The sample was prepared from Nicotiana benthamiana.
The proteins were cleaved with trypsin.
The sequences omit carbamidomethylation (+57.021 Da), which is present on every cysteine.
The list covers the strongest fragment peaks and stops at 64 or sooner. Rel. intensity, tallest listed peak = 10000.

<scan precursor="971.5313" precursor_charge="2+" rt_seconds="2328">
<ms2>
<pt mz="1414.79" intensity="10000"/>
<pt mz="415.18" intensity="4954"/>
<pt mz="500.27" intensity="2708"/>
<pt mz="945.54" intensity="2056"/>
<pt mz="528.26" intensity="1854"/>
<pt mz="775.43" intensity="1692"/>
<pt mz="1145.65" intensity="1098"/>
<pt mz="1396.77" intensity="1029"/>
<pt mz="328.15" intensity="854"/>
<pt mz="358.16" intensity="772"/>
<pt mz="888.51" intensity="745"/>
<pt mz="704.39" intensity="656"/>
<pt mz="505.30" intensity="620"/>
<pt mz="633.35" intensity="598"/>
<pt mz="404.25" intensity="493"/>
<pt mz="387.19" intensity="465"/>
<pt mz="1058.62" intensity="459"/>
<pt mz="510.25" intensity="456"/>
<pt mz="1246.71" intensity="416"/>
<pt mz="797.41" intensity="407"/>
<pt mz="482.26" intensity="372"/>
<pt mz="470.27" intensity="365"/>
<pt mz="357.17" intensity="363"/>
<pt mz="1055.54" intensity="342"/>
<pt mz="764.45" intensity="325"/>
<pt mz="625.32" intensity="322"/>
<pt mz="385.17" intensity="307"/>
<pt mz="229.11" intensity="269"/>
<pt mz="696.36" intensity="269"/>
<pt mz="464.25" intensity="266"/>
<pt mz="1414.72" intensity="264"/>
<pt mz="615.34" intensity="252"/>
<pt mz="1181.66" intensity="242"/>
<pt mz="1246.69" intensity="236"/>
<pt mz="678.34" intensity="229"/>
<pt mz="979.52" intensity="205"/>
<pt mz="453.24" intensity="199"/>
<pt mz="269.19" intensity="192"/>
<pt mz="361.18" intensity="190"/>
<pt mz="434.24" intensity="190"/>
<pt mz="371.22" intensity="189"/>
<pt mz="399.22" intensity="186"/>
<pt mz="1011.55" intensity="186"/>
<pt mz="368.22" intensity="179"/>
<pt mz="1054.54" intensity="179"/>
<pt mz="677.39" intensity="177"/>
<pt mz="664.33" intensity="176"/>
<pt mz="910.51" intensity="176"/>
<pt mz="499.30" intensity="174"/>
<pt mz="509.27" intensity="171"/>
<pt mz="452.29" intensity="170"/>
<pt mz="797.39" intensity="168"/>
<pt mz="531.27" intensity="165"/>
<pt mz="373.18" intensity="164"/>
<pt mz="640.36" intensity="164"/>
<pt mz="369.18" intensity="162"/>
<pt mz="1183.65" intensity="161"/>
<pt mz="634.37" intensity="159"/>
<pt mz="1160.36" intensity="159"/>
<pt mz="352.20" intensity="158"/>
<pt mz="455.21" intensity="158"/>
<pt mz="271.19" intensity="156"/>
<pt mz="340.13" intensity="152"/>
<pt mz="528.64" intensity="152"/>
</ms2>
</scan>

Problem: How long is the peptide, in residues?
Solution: 20 residues long.

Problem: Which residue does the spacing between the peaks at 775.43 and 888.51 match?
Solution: The peaks are 113.08 apart, matching leucine or isoleucine (L/I) with residue mass 113.08.

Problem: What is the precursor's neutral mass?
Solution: 1941.048 Da = 2 × (m/z − 1.00728).

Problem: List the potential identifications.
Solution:
- DIEGLPATSLGLAAQTAVSK - 99%

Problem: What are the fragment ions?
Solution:
b2 229.11
PATS internal 357.17
b3 358.16
a4 387.19
y4 404.25
b4 415.18
a5 500.27
y5 505.30
b5-H2O 510.25
b5 528.26
y6-H2O 615.34
b6 625.32
y6 633.35
b7-H2O 678.34
b7 696.36
y7 704.39
y16++ 764.45
y8 775.43
b8 797.41
y9 888.51
y10 945.54
b10-H2O 979.52
b11 1054.54
y11 1058.62
y12 1145.65
y13 1246.69
y15-H2O 1396.77
y15 1414.79

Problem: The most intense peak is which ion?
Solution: You are looking at y15 at m/z 1414.79, which corresponds to the last 15 residues (PATSLGLAAQTAVSK), charge 1+.

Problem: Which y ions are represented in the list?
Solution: y4, y5, y6, y7, y8, y9, y10, y11, y12, y13, y15 and y16.